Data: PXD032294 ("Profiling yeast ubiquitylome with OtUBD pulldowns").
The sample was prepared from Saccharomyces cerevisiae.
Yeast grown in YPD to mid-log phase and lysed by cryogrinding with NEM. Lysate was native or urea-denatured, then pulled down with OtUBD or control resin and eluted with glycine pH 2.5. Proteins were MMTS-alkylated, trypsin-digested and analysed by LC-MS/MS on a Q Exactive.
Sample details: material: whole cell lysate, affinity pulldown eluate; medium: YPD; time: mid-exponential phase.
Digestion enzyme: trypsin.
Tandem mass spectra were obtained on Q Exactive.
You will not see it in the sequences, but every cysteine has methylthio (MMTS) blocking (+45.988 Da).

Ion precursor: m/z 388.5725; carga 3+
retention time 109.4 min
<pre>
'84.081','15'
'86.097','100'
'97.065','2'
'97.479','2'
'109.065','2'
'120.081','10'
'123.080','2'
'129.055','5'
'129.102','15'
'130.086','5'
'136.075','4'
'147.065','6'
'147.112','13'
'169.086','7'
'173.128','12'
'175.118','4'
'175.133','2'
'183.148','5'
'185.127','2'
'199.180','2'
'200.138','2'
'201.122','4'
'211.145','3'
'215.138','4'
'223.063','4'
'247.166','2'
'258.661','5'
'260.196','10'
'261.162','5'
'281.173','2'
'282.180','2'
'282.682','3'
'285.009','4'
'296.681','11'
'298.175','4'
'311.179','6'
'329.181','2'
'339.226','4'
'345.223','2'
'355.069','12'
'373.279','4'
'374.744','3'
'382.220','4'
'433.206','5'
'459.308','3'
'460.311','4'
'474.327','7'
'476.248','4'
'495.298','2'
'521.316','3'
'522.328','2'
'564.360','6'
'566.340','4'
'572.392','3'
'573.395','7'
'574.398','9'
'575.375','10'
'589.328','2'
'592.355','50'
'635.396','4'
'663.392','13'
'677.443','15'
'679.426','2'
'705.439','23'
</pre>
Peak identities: 147.11 [y1], 260.20 [y2], 373.28 [y3], 474.33 [y4], 575.38 [y5], 200.14 [b2], 329.18 [b3], 476.25 [b4], 589.33 [b5], 129.10 [y1-H2O], 130.09 [y1-NH3], 84.08 [imm K-NH3], 86.10 [imm L/I], 120.08 [imm F]
Candidates, best first:
  AKEFITTLLK - 0.99
Modified residues: none
Theoretical neutral mass: 1162.6962 Da
Explained intensity: 41%
Bonds covered: 8 of 9
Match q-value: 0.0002
Source protein: Mediator of RNA polymerase II transcription subunit 16 (SIN4, P32259)
Protein positions: 588-597
Protein's organism: Saccharomyces cerevisiae